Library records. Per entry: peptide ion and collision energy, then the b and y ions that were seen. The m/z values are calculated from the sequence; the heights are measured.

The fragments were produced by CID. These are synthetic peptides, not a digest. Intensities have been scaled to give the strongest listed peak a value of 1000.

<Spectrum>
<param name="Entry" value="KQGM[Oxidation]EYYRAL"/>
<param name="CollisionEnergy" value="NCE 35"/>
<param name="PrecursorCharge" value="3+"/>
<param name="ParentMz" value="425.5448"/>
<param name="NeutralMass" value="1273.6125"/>
<peakList>
  <p mass="132.10" I="10" ion="y1"/>
  <p mass="203.14" I="10" ion="y2"/>
  <p mass="231.11" I="10" ion="b4++"/>
  <p mass="261.66" I="50" ion="y4++"/>
  <p mass="295.63" I="60" ion="b5++"/>
  <p mass="343.19" I="90" ion="y5++"/>
  <p mass="359.24" I="140" ion="y3"/>
  <p mass="377.17" I="280" ion="b6++"/>
  <p mass="407.71" I="80" ion="y6++"/>
  <p mass="458.70" I="40" ion="b7++"/>
  <p mass="461.22" I="40" ion="b4"/>
  <p mass="509.74" I="50" ion="y8++"/>
  <p mass="522.30" I="1000" ion="y4"/>
  <p mass="536.75" I="40" ion="b8++"/>
  <p mass="572.27" I="200" ion="b9++"/>
  <p mass="573.77" I="80" ion="y9++"/>
  <p mass="590.26" I="170" ion="b5"/>
  <p mass="685.37" I="90" ion="y5"/>
  <p mass="753.32" I="30" ion="b6"/>
  <p mass="814.41" I="10" ion="y6"/>
</peakList>
</Spectrum>

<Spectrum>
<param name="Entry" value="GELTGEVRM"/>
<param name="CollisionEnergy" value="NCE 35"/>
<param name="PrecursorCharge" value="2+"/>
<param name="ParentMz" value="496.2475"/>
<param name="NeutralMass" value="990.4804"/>
<peakList>
  <p mass="150.06" I="77" ion="y1"/>
  <p mass="187.07" I="250" ion="b2"/>
  <p mass="267.64" I="19" ion="y4++"/>
  <p mass="296.15" I="19" ion="y5++"/>
  <p mass="300.16" I="289" ion="b3"/>
  <p mass="306.16" I="308" ion="y2"/>
  <p mass="346.67" I="38" ion="y6++"/>
  <p mass="401.20" I="558" ion="b4"/>
  <p mass="403.22" I="808" ion="y7++"/>
  <p mass="405.23" I="250" ion="y3"/>
  <p mass="421.72" I="596" ion="b8++"/>
  <p mass="458.22" I="173" ion="b5"/>
  <p mass="467.74" I="308" ion="y8++"/>
  <p mass="534.27" I="173" ion="y4"/>
  <p mass="587.27" I="135" ion="b6"/>
  <p mass="591.29" I="1000" ion="y5"/>
  <p mass="686.34" I="173" ion="b7"/>
  <p mass="692.34" I="961" ion="y6"/>
  <p mass="805.42" I="308" ion="y7"/>
  <p mass="842.44" I="346" ion="b8"/>
</peakList>
</Spectrum>

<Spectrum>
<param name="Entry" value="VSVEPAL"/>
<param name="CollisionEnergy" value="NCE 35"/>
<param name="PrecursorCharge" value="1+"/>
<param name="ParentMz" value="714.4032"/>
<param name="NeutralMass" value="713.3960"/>
<peakList>
  <p mass="203.14" I="20" ion="y2"/>
  <p mass="300.19" I="1000" ion="y3"/>
  <p mass="415.22" I="220" ion="b4"/>
  <p mass="429.23" I="100" ion="y4"/>
  <p mass="512.27" I="50" ion="b5"/>
  <p mass="528.30" I="60" ion="y5"/>
  <p mass="583.31" I="310" ion="b6"/>
  <p mass="615.33" I="20" ion="y6"/>
</peakList>
</Spectrum>

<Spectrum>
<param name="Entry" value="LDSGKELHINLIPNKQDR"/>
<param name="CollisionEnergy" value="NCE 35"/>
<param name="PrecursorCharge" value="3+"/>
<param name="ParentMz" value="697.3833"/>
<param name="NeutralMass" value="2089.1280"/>
<peakList>
  <p mass="229.12" I="20" ion="b2"/>
  <p mass="379.20" I="120" ion="y6++"/>
  <p mass="418.20" I="30" ion="y3"/>
  <p mass="435.74" I="30" ion="y7++"/>
  <p mass="440.73" I="70" ion="b8++"/>
  <p mass="497.27" I="90" ion="b9++"/>
  <p mass="501.27" I="20" ion="b5"/>
  <p mass="546.30" I="40" ion="y4"/>
  <p mass="549.31" I="40" ion="y9++"/>
  <p mass="554.29" I="150" ion="b10++"/>
  <p mass="605.85" I="50" ion="y10++"/>
  <p mass="610.84" I="230" ion="b11++"/>
  <p mass="630.31" I="30" ion="b6"/>
  <p mass="660.34" I="130" ion="y5"/>
  <p mass="667.38" I="150" ion="b12++"/>
  <p mass="674.38" I="70" ion="y11++"/>
  <p mass="730.92" I="130" ion="y12++"/>
  <p mass="743.39" I="30" ion="b7"/>
  <p mass="757.40" I="1000" ion="y6"/>
  <p mass="795.44" I="190" ion="y13++"/>
  <p mass="859.49" I="40" ion="y14++"/>
  <p mass="870.48" I="100" ion="y7"/>
  <p mass="880.45" I="80" ion="b8"/>
  <p mass="888.00" I="70" ion="y15++"/>
  <p mass="931.52" I="210" ion="y16++"/>
  <p mass="958.52" I="140" ion="b17++"/>
  <p mass="983.56" I="50" ion="y8"/>
  <p mass="989.03" I="40" ion="y17++"/>
  <p mass="993.54" I="50" ion="b9"/>
  <p mass="1097.61" I="80" ion="y9"/>
  <p mass="1107.58" I="30" ion="b10"/>
  <p mass="1210.69" I="10" ion="y10"/>
  <p mass="1220.66" I="30" ion="b11"/>
  <p mass="1333.75" I="40" ion="b12"/>
</peakList>
</Spectrum>